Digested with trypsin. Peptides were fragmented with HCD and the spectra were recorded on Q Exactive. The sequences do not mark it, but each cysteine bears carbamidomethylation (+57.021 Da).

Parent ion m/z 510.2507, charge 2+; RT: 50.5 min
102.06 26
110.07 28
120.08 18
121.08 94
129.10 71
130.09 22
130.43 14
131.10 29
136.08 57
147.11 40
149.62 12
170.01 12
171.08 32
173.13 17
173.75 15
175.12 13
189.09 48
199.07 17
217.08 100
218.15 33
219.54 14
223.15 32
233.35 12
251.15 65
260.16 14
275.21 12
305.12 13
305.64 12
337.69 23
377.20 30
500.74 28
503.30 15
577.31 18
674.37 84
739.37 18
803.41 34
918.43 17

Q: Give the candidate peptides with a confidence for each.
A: TDEPSITEK (confident)

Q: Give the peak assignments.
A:
immonium E 102.06
y1-18 129.10
y1-17 130.09
y1 147.11
a2 189.09
b2-18 199.07
b2 217.08
y6^2+ 337.69
y3 377.20
y5 577.31
y6 674.37
y7 803.41
y8 918.43

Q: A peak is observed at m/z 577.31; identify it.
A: Identity of m/z 577.31: y5 - the last 5 residues (SITEK), charge 1+.